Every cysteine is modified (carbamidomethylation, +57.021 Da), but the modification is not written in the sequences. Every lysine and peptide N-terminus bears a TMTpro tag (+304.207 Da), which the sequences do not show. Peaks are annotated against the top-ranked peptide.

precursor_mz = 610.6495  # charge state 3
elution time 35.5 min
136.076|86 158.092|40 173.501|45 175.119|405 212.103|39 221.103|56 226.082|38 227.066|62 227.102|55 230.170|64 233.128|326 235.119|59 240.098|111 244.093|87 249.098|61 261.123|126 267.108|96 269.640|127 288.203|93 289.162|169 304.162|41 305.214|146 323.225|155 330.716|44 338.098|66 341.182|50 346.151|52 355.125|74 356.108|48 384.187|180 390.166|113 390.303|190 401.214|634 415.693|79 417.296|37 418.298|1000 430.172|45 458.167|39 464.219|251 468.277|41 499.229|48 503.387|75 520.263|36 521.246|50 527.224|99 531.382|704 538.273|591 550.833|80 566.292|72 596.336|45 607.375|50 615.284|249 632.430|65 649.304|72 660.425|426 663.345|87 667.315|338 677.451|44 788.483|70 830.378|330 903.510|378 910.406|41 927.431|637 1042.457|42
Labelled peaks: 175.12 -> y1 +R, 304.16 -> y2 +E, 401.21 -> y3 +P, 538.27 -> y4 +H, 269.64 -> y4 2+, 667.32 -> y5 +E, 830.38 -> y6 +Y, 415.69 -> y6 2+, 927.43 -> y7 +P, 464.22 -> y7 2+, 1042.46 -> y8 +D, 418.30 -> b1 +L, 531.38 -> b2 +I, 660.43 -> b3 +E, 788.48 -> b4 +Q, 903.51 -> b5 +D, 158.09 -> y1-NH3, 384.19 -> y3-NH3, 520.26 -> y4-H2O, 521.25 -> y4-NH3, 649.30 -> y5-H2O, 910.41 -> y7-NH3, 390.30 -> a1, 503.39 -> a2, 632.43 -> a3, 227.10 -> int. PE, 233.13 -> int. PY-CO, 235.12 -> int. HP, 244.09 -> int. QD, 249.10 -> int. EH-H2O, 261.12 -> int. PY, 267.11 -> int. EH, 390.17 -> int. PYE, 430.17 -> int. YEH, 527.22 -> int. PYEH, 136.08 -> imm. Y, 305.21 -> whole tag
Candidates, best first: {"LIEQDPYEHPER": "99%"}
PTMs: only the fixed ones
Formula: C75[13C]7H125N19[15N]2O26
Calculated mass: 1828.9280 Da
Error: -0.7 ppm
Explained intensity: 81%
Backbone bonds with an ion: 11 of 11
Order not shown by the fragments: none

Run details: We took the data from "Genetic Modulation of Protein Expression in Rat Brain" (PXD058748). Biological source: Rattus norvegicus. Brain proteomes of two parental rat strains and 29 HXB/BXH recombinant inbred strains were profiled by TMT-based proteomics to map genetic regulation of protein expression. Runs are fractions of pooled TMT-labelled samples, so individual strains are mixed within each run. Sample details: material: whole brain. Proteins were digested with trypsin. MS/MS on Orbitrap Fusion, fragmentation by HCD.